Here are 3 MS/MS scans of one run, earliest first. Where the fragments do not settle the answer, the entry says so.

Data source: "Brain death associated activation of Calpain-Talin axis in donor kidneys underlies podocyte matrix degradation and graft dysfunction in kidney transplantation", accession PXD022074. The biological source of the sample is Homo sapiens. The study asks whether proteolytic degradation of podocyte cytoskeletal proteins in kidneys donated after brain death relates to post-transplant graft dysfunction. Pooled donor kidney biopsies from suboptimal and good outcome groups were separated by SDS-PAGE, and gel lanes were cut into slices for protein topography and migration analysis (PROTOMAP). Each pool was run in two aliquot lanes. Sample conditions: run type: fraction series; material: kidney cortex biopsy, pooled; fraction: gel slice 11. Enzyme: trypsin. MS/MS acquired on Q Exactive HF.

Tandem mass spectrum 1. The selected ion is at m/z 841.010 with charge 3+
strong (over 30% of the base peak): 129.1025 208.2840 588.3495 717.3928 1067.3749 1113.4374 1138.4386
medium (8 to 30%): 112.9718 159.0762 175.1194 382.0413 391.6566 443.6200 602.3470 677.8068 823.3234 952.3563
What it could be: not identified

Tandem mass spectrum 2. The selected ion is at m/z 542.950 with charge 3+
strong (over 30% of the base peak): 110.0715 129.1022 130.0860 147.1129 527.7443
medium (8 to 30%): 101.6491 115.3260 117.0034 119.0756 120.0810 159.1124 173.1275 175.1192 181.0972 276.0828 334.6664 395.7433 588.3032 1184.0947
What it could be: no reliable match

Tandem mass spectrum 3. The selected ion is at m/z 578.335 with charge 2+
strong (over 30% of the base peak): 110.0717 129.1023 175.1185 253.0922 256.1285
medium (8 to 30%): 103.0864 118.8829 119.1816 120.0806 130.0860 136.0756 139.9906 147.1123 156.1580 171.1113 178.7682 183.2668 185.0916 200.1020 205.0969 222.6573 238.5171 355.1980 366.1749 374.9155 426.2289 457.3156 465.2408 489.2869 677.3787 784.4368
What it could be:
* [Acetyl]-AAAVAVAAASRR (confidence 0.85)
* none of these (confidence 0.15)
Peaks accounted for: 175.1185 [y1]; 185.0916 [b2]; 256.1285 [b3]; 355.1980 [b4]; 426.2289 [b5]; 489.2869 [y4]; 784.4368 [y8-NH3]